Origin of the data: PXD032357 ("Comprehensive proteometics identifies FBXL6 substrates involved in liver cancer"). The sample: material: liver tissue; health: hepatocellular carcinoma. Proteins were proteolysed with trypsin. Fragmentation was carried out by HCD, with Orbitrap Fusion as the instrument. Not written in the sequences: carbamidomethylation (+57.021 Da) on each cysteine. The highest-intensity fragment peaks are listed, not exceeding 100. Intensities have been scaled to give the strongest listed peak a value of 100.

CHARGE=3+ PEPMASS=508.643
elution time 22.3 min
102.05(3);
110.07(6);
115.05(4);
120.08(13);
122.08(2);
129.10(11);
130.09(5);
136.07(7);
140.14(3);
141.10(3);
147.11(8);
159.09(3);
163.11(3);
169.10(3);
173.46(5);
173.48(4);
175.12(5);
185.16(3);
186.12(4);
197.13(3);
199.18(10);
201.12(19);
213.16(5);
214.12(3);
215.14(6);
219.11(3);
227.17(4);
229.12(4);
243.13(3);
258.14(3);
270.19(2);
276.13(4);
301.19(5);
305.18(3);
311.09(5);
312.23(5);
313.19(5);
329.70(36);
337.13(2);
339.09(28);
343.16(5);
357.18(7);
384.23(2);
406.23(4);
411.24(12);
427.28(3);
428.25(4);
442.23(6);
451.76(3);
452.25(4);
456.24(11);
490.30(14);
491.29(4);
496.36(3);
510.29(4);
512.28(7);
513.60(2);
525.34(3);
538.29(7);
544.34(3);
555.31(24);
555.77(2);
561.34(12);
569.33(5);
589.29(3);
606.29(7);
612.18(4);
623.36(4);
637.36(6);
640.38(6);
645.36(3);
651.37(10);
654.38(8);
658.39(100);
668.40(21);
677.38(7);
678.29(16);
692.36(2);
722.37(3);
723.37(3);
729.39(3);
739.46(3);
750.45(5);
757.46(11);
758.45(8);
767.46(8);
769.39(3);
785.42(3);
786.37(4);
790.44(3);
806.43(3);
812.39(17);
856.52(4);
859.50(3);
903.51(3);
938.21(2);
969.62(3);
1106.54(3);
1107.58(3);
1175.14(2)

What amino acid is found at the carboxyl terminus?
The residue is lysine (K).

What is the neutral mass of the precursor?
It is 1522.907 Da, since (m/z − 1.00728) × 3 gives that value.

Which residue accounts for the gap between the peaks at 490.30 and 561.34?
For a gap of 71.04, the match is alanine (A), with residue mass 71.04.

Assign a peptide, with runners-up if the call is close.
IENVVLVVPAK[GG]TK, probability 99%

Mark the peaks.
E immonium at 102.05 | y1-18 at 129.10 | y1-17 at 130.09 | internal PA-28 at 141.10 | y1 at 147.11 | internal PA at 169.10 | internal VL-28 at 185.16 | internal NV-28 at 186.12 | internal VP at 197.13 | internal VL at 213.16 | internal NV at 214.12 | a2 at 215.14 | b2 at 243.13 | internal VVL at 312.23 | internal NVV at 313.19 | y5^2 at 329.70 | internal ENV at 343.16 | b3 at 357.18 | internal PAK[GG] at 411.24 | a4 at 428.25 | internal ENVV at 442.23 | b4 at 456.24 | y3 at 490.30 | internal PAK[GG]T at 512.28 | b5-17 at 538.29 | b5 at 555.31 | y4 at 561.34 | y5-18 at 640.38 | b6-17 at 651.37 | y5 at 658.39 | b6 at 668.40 | b7-17 at 750.45 | y6 at 757.46 | b7 at 767.46 | y7 at 856.52

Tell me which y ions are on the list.
y1, y3, y4, y5, y6 and y7.

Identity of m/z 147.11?
That peak, m/z 147.11, is y1: the last residue (K), charge 1+.